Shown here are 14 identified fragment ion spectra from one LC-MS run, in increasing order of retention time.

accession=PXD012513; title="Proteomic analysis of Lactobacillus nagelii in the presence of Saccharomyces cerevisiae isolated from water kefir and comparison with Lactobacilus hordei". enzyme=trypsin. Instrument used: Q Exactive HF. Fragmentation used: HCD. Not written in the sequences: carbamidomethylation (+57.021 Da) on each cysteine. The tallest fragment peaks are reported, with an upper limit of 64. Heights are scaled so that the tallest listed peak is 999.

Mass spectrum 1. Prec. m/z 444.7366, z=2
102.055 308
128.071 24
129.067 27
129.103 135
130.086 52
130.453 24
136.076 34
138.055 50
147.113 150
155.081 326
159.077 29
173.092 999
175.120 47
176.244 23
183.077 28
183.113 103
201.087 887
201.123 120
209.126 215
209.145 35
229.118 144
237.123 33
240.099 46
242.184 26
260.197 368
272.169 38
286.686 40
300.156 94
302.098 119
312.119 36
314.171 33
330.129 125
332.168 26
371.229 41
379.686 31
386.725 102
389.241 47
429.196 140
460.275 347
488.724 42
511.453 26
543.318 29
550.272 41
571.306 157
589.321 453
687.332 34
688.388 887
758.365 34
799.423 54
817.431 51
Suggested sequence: AEVEAELK [secure, 99%]
Cleavages seen: 7 of 7
Annotation: 102.055 [immonium E], 129.103 [y1-H2O], 130.086 [y1-NH3], 147.113 [y1], 173.092 [a2], 183.077 [b2-H2O], 201.087 [b2], 201.123 [int. EV-CO], 229.118 [int. EV], 242.184 [y2-H2O], 260.197 [y2], 300.156 [b3], 312.119 [int. EAE-H2O], 314.171 [int. AEL], 330.129 [int. EAE], 371.229 [y3-H2O], 389.241 [y3], 429.196 [b4], 460.275 [y4], 571.306 [y5-H2O], 589.321 [y5], 688.388 [y6], 799.423 [y7-H2O], 817.431 [y7]

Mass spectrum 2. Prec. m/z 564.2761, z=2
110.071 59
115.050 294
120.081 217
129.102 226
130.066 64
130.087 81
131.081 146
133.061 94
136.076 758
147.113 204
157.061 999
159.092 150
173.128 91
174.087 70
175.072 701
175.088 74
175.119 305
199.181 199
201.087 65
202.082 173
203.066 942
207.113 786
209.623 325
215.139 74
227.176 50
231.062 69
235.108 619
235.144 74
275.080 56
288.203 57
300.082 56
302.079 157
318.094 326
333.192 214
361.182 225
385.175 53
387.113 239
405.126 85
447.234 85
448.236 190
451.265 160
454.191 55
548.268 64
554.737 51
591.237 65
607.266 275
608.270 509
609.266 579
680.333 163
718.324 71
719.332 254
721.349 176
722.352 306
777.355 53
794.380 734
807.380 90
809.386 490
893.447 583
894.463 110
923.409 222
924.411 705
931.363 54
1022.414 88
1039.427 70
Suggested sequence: AYVNNDYIR [secure, 99%]
Cleavages seen: 6 of 8
Annotation: 136.076 [immonium Y], 175.119 [y1], 207.113 [a2], 235.108 [b2], 288.203 [y2], 451.265 [y3], 680.333 [y5], 777.355 [y6-NH3], 794.380 [y6], 893.447 [y7]

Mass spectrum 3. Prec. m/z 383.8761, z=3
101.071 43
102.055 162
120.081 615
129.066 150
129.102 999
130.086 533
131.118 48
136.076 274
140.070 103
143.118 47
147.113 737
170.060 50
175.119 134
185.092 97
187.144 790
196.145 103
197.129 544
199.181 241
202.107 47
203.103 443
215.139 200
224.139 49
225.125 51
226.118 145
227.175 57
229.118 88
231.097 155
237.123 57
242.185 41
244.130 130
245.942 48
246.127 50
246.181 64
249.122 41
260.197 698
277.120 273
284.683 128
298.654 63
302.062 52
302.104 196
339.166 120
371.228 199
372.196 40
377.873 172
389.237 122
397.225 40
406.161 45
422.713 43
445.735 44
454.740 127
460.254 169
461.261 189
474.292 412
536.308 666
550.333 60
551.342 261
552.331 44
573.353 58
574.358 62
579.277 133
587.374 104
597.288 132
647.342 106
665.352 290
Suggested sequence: QIDKEFEIK [secure, 99%]
Cleavages seen: 7 of 8
Annotation: 101.071 [a1], 102.055 [immonium E], 120.081 [immonium F], 129.102 [y1-H2O], 130.086 [y1-NH3], 147.113 [y1], 224.139 [b2-H2O], 225.125 [b2-NH3], 242.185 [y2-H2O], 260.197 [y2], 298.654 [b5-H2O^2], 339.166 [b3-H2O], 371.228 [y3-H2O], 377.873 [parent-H2O^3], 389.237 [y3], 397.225 [y6^2], 406.161 [int. EFE], 445.735 [y7-H2O^2], 454.740 [y7^2], 536.308 [y4], 597.288 [b5-NH3], 647.342 [y5-H2O], 665.352 [y5]

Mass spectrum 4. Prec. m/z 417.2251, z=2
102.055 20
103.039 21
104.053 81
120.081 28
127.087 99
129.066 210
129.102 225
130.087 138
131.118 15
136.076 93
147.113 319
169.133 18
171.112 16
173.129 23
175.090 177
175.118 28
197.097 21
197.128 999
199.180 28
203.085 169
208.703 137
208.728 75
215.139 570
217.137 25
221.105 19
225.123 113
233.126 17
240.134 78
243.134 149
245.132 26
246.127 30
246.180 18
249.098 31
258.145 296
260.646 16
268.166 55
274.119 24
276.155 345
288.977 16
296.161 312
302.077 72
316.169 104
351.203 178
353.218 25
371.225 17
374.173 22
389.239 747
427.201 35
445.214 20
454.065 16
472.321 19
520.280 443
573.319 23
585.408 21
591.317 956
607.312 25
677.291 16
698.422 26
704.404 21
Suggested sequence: EIAMLEK [secure, 99%]
Cleavages seen: 6 of 6
Annotation: 102.055 [a1], 104.053 [immonium M], 129.102 [y1-H2O], 130.087 [y1-NH3], 147.113 [y1], 175.090 [int. AM-CO], 203.085 [int. AM], 215.139 [a2], 217.137 [int. ML-CO], 225.123 [b2-H2O], 243.134 [b2], 245.132 [int. ML], 258.145 [y2-H2O], 260.646 [y4^2], 276.155 [y2], 296.161 [y5^2], 316.169 [int. IAM], 371.225 [y3-H2O], 374.173 [int. MLE], 389.239 [y3], 427.201 [b4-H2O], 445.214 [b4], 520.280 [y4], 591.317 [y5], 704.404 [y6]

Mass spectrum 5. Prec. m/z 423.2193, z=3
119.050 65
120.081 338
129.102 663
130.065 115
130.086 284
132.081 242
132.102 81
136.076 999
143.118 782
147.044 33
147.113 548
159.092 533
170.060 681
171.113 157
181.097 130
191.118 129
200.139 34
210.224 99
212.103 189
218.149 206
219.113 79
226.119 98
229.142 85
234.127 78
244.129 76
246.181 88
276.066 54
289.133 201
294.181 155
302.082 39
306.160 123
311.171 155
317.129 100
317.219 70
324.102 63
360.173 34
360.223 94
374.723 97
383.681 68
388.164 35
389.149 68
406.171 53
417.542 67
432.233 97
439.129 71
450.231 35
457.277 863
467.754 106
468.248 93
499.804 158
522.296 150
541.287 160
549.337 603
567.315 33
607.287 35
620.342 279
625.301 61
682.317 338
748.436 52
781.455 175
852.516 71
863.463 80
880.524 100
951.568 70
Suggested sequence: WFADKYPNVK [secure, 99%]
Cleavages seen: 9 of 9
Annotation: 120.081 [immonium F], 129.102 [y1-H2O], 130.086 [y1-NH3], 136.076 [immonium Y], 147.113 [y1], 159.092 [immonium W], 191.118 [int. FA-CO], 212.103 [int. PN], 219.113 [int. FA], 229.142 [y4^2], 244.129 [int. DK], 246.181 [y2], 306.160 [a2], 311.171 [int. PNV], 360.223 [y3], 374.723 [y6^2], 417.542 [parent-NH3^3], 432.233 [y7^2], 457.277 [y4], 467.754 [y8^2], 541.287 [y9^2], 620.342 [y5], 748.436 [y6], 863.463 [y7]

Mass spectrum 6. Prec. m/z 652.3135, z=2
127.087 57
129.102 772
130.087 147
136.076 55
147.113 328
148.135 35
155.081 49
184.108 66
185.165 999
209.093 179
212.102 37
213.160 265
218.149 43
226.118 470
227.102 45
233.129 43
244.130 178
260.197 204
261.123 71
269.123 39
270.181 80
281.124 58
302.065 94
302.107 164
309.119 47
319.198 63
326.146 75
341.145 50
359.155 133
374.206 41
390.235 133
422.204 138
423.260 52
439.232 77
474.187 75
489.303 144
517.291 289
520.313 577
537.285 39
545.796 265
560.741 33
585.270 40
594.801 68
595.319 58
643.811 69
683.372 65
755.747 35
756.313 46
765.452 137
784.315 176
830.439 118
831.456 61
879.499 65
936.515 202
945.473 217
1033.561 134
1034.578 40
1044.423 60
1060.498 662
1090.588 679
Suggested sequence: DKDDFYPYIK [secure, 99%]
Cleavages seen: 9 of 9
Annotation: 129.102 [y1-H2O], 130.087 [y1-NH3], 136.076 [immonium Y], 147.113 [y1], 226.118 [b2-H2O], 227.102 [b2-NH3], 244.130 [b2], 260.197 [y2], 341.145 [b3-H2O], 359.155 [b3], 374.206 [int. PYI], 423.260 [y3], 474.187 [b4], 520.313 [y4], 594.801 [y9^2], 683.372 [y5], 784.315 [b6], 830.439 [y6], 945.473 [y7], 1044.423 [b8], 1060.498 [y8]

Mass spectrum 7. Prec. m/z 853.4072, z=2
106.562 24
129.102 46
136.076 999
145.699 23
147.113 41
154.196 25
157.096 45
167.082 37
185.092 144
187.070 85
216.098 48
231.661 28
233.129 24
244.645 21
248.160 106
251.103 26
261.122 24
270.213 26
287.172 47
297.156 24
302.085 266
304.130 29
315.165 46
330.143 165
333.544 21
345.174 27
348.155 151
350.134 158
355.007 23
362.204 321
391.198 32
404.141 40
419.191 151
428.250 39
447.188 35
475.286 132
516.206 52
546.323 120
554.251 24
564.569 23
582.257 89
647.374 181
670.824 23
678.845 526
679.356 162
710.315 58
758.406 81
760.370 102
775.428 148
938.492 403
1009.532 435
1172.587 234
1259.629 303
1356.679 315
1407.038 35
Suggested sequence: ADYPSYAYQTAINTK [secure, 99%]
Cleavages seen: 13 of 14
Annotation: 129.102 [y1-H2O], 136.076 [immonium Y], 147.113 [y1], 157.096 [int. PS-CO], 167.082 [int. PS-H2O], 185.092 [int. PS], 187.070 [b2], 216.098 [int. NT], 233.129 [int. YP-CO], 248.160 [y2], 251.103 [int. SY], 261.122 [int. YP], 330.143 [int. YPS-H2O], 345.174 [y3-NH3], 348.155 [int. YPS], 350.134 [b3], 362.204 [y3], 419.191 [a4], 447.188 [b4], 475.286 [y4], 516.206 [b5-H2O], 546.323 [y5], 582.257 [int. PSYAY], 647.374 [y6], 678.845 [y12^2], 710.315 [int. PSYAYQ], 758.406 [y7-NH3], 760.370 [y13^2], 775.428 [y7], 938.492 [y8], 1009.532 [y9], 1172.587 [y10], 1259.629 [y11], 1356.679 [y12]

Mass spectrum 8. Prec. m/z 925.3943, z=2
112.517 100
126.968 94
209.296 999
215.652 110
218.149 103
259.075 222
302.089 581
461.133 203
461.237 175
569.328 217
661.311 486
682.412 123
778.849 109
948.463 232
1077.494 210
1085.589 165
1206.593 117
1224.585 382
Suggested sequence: EM[+15.9949]SDFFESTVAEGADAK [probable, 90%]
Cleavages seen: 6 of 16
Annotation: 218.149 [y2], 259.075 [b2-H2O], 461.133 [b4-H2O], 461.237 [y5], 661.311 [y7], 778.849 [y15-NH3^2], 948.463 [y10], 1077.494 [y11], 1224.585 [y12]

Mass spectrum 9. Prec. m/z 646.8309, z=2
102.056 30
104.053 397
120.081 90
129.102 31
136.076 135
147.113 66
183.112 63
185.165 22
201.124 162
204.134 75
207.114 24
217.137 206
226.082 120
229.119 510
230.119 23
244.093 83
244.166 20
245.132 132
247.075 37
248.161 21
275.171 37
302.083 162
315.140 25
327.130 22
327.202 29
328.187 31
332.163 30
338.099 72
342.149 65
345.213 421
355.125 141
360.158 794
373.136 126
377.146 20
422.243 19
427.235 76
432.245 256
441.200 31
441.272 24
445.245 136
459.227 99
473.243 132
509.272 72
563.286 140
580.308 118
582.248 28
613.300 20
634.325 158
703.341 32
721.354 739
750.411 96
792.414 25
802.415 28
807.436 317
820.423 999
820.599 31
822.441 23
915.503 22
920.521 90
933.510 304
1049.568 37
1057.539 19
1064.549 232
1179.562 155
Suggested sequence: IDMIVSAMSPTK [secure, 99%]
Cleavages seen: 10 of 11
Annotation: 104.053 [immonium M], 129.102 [y1-H2O], 147.113 [y1], 201.124 [a2], 217.137 [int. MI-CO], 229.119 [b2], 245.132 [int. MI], 247.075 [int. DM], 248.161 [y2], 327.202 [y3-H2O], 328.187 [y3-NH3], 332.163 [a3], 342.149 [b3-H2O], 345.213 [y3], 360.158 [b3], 377.146 [int. SAMS], 432.245 [y4], 445.245 [a4], 459.227 [int. DMIV], 473.243 [b4], 563.286 [y5], 634.325 [y6], 703.341 [y7-H2O], 721.354 [y7], 802.415 [y8-H2O], 820.423 [y8], 915.503 [y9-H2O], 933.510 [y9], 1064.549 [y10]
Another precursor seems to contribute: ENELGGIASFAGK/2 at m/z 646.83, with 204.134 [y2], 244.093 [b2], 275.171 [y3], 373.136 [b3], 422.243 [y4], 509.272 [y5], 580.308 [y6], 750.411 [y8], 807.436 [y9], 920.521 [y10], 1049.568 [y11]

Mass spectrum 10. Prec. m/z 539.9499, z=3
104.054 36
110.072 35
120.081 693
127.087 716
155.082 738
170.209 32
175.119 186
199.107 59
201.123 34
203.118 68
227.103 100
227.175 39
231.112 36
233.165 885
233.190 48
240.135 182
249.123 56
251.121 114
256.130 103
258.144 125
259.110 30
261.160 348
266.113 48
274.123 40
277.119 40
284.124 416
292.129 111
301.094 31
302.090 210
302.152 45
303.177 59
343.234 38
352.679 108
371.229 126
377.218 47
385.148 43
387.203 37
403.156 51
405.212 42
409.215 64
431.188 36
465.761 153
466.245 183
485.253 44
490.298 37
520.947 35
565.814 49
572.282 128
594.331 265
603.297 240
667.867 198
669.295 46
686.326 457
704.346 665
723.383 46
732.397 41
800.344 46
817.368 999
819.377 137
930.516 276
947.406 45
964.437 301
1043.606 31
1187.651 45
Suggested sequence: GPEFGSLIITHYQR [secure, 99%]
Cleavages seen: 13 of 13
Annotation: 110.072 [immonium H], 120.081 [immonium F], 127.087 [a2], 155.082 [b2], 175.119 [y1], 199.107 [int. PE-CO], 201.123 [int. SL], 227.103 [int. PE], 227.175 [int. LI], 240.135 [int. GSL-H2O], 249.123 [int. EF-CO], 256.130 [a3], 258.144 [int. GSL], 259.110 [int. EF-H2O], 266.113 [b3-H2O], 277.119 [int. EF], 284.124 [b3], 292.129 [int. YQ], 302.152 [y4^2], 303.177 [y2], 352.679 [y5^2], 371.229 [int. GSLI], 405.212 [int. FGSL], 409.215 [y6^2], 431.188 [b4], 465.761 [y7^2], 466.245 [y3], 520.947 [y13^3], 565.814 [y9^2], 594.331 [y10^2], 603.297 [y4], 667.867 [y11^2], 686.326 [y5-H2O], 704.346 [y5], 723.383 [y12-H2O^2], 732.397 [y12^2], 930.516 [y7], 1043.606 [y8], 1187.651 [y10]
Another precursor seems to contribute: IFMNSYFR/2 at m/z 539.26, with 261.160 [b2], 485.253 [y3], 572.282 [y4], 817.368 [y6], 964.437 [y7]

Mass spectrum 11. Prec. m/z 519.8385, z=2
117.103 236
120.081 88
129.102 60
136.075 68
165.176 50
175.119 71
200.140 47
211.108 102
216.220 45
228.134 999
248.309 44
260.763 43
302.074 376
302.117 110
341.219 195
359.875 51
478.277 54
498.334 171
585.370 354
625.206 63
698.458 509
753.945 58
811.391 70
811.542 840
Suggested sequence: VQILSPIIR [secure, 99%]
Cleavages seen: 5 of 8
Annotation: 175.119 [y1], 200.140 [a2], 211.108 [b2-NH3], 228.134 [b2], 341.219 [b3], 498.334 [y4], 585.370 [y5], 698.458 [y6], 811.542 [y7]

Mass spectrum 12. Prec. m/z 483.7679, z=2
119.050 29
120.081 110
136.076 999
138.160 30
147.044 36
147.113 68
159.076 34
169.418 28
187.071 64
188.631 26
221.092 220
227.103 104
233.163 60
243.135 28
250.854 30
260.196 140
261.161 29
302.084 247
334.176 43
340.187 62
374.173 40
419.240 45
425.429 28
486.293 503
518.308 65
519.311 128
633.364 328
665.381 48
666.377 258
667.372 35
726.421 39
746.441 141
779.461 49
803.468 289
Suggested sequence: YGIFPEIK [secure, 99%]
Cleavages seen: 6 of 7
Annotation: 120.081 [immonium F], 136.076 [immonium Y], 147.113 [y1], 221.092 [b2], 227.103 [int. PE], 233.163 [int. IF-CO], 243.135 [int. EI], 260.196 [y2], 261.161 [int. IF], 334.176 [b3], 340.187 [int. PEI], 374.173 [int. FPE], 486.293 [y4], 633.364 [y5], 746.441 [y6], 803.468 [y7]

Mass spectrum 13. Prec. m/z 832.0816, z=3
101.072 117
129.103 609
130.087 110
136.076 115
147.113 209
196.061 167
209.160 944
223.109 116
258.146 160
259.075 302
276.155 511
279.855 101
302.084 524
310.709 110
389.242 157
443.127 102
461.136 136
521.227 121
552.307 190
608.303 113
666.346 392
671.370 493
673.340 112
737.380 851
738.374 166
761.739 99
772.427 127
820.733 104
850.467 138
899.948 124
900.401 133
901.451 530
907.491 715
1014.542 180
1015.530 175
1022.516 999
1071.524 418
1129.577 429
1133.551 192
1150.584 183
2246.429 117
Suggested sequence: KISNDITELDNTQDGLANYLEK [secure, 99%]
Cleavages seen: 15 of 21
Annotation: 101.072 [immonium Q], 129.103 [y1-H2O], 130.087 [y1-NH3], 136.076 [immonium Y], 147.113 [y1], 258.146 [y2-H2O], 276.155 [y2], 389.242 [y3], 552.307 [y4], 666.346 [y5], 671.370 [b6], 737.380 [y6], 772.427 [b7], 850.467 [y7], 901.451 [b8], 907.491 [y8], 1014.542 [b9], 1022.516 [y9], 1129.577 [b10], 1133.551 [y10-NH3], 1150.584 [y10]

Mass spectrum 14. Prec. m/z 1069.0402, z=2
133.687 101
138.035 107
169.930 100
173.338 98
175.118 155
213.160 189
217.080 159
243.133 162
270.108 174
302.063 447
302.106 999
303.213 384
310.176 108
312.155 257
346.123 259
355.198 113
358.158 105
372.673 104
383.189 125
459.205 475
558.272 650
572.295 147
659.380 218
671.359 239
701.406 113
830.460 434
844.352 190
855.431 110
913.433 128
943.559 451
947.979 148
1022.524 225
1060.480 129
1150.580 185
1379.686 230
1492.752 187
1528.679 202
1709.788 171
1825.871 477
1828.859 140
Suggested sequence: ELSVTDLTQQTFDNIEKR [probable, 90%]
Cleavages seen: 7 of 17
Annotation: 175.118 [y1], 243.133 [b2], 303.213 [y2], 312.155 [b3-H2O], 659.380 [y5], 947.979 [y16^2], 1022.524 [y8], 1150.580 [y9], 1379.686 [y11]